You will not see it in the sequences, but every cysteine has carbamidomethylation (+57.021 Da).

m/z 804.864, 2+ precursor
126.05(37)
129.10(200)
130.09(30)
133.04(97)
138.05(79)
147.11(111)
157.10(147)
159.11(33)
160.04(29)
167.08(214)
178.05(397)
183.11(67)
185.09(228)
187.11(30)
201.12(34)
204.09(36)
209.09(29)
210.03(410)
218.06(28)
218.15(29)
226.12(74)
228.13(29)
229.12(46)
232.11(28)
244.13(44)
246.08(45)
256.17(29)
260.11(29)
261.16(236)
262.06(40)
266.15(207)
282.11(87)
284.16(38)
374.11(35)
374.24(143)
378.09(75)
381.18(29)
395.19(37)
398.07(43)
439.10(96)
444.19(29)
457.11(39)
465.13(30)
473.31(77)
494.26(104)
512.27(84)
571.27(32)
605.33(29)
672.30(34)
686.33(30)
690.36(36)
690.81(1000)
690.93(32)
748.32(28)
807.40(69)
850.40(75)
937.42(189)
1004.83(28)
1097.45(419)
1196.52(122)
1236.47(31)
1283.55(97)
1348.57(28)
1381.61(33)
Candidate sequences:
1. LDPSVCSCGCVLNK (confidence 0.99)
Monoisotopic mass: 1607.7106 Da
Bonds covered: 12 of 13
Protein: Protein psiI (psiI, Q54I92)
Protein positions: 430-443
Taxon: Dictyostelium discoideum
Order not shown by the fragments: G9-C10
Annotated peaks:
147.11,y1
261.16,y2
374.24,y3
473.31,y4
690.36,y6
850.40,y7
937.42,y8
1097.45,y9
1196.52,y10
1283.55,y11
690.81,y12++
748.32,y13++
229.12,b2
512.27,b5
672.30,b6
1348.57,b12
129.10,y1-H2O
130.09,y1-NH3
244.13,y2-NH3
395.19,b4-H2O
494.26,b5-H2O
201.12,a2
157.10,int(PS-CO)
159.11,int(SV-CO)
167.08,int(PS-H2O)
185.09,int(PS)
187.11,int(SV)
218.06,int(CG)
228.13,int(LN)
232.11,int(VC-CO)
260.11,int(VC)
266.15,int(PSV-H2O)
284.16,int(PSV)
378.09,int(CGC)
444.19,int(PSVC)
465.13,int(CSCG)
133.04,imm(C(cam))

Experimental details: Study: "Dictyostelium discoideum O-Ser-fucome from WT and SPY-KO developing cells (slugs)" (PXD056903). This one is from Dictyostelium discoideum. The proteins were cleaved with trypsin. Which instrument and fragmentation? Q Exactive Plus and HCD.